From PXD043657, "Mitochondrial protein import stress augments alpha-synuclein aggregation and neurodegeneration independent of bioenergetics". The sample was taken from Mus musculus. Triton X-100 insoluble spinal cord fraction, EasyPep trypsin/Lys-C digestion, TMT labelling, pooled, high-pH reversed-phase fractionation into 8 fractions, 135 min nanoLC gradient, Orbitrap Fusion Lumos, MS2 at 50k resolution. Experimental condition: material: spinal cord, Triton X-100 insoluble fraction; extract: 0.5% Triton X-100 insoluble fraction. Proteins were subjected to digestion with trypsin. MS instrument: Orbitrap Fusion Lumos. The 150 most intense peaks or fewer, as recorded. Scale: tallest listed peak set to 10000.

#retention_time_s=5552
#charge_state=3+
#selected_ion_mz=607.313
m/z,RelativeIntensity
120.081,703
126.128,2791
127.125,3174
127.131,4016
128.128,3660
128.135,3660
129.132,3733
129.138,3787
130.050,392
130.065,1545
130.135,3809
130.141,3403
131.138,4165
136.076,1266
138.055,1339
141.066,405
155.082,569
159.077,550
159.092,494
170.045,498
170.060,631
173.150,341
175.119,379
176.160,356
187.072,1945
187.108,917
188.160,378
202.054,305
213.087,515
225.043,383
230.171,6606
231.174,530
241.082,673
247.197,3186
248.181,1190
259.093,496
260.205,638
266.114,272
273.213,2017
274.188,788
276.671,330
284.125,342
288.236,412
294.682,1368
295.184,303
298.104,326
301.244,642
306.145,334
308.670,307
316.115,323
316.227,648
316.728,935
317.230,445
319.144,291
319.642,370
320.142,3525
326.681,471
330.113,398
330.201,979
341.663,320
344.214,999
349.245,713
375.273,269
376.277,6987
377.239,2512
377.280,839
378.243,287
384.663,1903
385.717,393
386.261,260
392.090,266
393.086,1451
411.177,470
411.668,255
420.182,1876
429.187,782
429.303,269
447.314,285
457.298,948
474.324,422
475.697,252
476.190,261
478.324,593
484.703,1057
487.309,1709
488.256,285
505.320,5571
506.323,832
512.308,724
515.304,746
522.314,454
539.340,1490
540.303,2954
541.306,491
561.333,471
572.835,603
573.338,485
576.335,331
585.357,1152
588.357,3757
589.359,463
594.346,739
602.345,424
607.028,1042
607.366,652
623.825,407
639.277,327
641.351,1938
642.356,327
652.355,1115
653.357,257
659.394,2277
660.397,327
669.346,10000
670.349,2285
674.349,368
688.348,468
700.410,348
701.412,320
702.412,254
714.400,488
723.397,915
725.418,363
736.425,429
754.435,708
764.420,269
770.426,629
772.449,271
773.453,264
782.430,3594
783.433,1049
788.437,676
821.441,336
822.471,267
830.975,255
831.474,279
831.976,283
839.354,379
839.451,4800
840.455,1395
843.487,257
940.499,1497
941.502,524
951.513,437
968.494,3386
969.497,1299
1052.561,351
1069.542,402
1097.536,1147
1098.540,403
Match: (tmt)-FYELGEEAM(ox)EK(tmt) - 99%
Monoisotopic mass: 1818.9115 Da; Matched intensity: 68%; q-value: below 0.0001; Neutral mass: 1818.917 Da
Ion assignments:
y1+ 376.28
y2+ 505.32
y3+ 652.36
y3++ 326.68
y4+ 723.40
b1+ 377.24
b2+ 540.30
b3+ 669.35
b4+ 782.43
b5+ 839.45
b6+ 968.49
b7+ 1097.54
y2-H2O+ 487.31
y3-CH4SO+ 588.36
y3-CH4SO++ 294.68
y4-CH4SO+ 659.39
y5-CH4SO+ 788.44
b4-H2O+ 764.42
b5-H2O+ 821.44
a1+ 349.25
a2+ 512.31
a3+ 641.35
a4+ 754.44
a6+ 940.50
a7+ 1069.54
internal-GE-CO 159.08
internal-GE 187.07
internal-EE-H2O 241.08
internal-EE 259.09
internal-GEE-H2O 298.10
internal-GEE 316.12
F immonium 120.08
Y immonium 136.08
whole tag 230.17
reporter 126.13
reporter 127.13
reporter 127.13
reporter 128.13
reporter 128.14
reporter 129.13
reporter 129.14
reporter 130.14
reporter 130.14
reporter 131.14
whole tag isotope 231.17
y3-CH4SO++ isotope 295.18
y1+ isotope 377.28
b1+ isotope 378.24
y2+ isotope 506.32
b2+ isotope 541.31
y3-CH4SO+ isotope 589.36
a3+ isotope 642.36
y3+ isotope 653.36
y4-CH4SO+ isotope 660.40
b3+ isotope 670.35
b4+ isotope 783.43
b5+ isotope 840.46
a6+ isotope 941.50
b6+ isotope 969.50
b7+ isotope 1098.54